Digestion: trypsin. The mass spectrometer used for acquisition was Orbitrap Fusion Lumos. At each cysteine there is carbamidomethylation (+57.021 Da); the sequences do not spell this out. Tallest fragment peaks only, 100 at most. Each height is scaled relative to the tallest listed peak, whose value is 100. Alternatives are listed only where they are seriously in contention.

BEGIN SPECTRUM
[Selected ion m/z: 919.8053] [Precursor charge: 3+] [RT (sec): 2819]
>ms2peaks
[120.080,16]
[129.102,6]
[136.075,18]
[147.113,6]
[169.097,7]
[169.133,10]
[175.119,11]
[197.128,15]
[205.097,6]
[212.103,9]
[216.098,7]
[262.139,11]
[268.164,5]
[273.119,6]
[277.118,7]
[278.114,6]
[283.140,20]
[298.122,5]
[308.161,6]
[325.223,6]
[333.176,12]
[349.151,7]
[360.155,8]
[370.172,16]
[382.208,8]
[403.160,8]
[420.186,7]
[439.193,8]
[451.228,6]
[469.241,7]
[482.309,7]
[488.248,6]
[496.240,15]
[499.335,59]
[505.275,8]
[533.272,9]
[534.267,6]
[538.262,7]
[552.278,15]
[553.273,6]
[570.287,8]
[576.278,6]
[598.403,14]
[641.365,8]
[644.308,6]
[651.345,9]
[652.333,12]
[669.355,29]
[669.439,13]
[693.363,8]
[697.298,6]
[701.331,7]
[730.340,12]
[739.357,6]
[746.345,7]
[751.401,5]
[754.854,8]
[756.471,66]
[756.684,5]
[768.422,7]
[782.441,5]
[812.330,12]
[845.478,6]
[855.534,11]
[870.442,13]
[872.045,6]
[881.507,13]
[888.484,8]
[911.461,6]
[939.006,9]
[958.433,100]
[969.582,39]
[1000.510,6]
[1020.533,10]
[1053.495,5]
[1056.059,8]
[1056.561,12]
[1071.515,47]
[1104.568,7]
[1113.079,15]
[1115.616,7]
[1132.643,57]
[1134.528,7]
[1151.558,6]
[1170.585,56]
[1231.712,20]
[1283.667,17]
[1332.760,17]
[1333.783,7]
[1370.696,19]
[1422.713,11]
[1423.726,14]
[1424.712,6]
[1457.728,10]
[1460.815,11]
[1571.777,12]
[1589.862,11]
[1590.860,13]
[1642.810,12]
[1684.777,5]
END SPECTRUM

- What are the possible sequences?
  FGTNLNAYTSVEQTVYNVSAVPVKR (0.90)

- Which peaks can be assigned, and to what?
  y1 (175.119); y4 (499.335); y5 (598.403); y6 (669.439); y7 (756.471); y8 (855.534); y9 (969.582); y10 (1132.643); y11 (1231.712); y12 (1332.760); y13 (1460.815); y14 (1589.862); y16(2+) (888.484); y17(2+) (939.006); y18(2+) (1020.533); y19(2+) (1056.059); y20(2+) (1113.079); b2 (205.097); b4 (420.186); b5 (533.272); y4-NH3 (482.309); y10-NH3 (1115.616); y20-NH3(2+) (1104.568); b4-NH3 (403.160); a5 (505.275); AVP internal (268.164); GTN internal (273.119); PVK internal (325.223); NAY internal (349.151); imm. F (120.080); imm. Y (136.075); y19(2+) 13C (1056.561); y14 13C (1590.860)

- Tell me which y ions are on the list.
  y1, y4, y5, y6, y7, y8, y9, y10, y11, y12, y13, y14, y16, y17, y18, y19 and y20.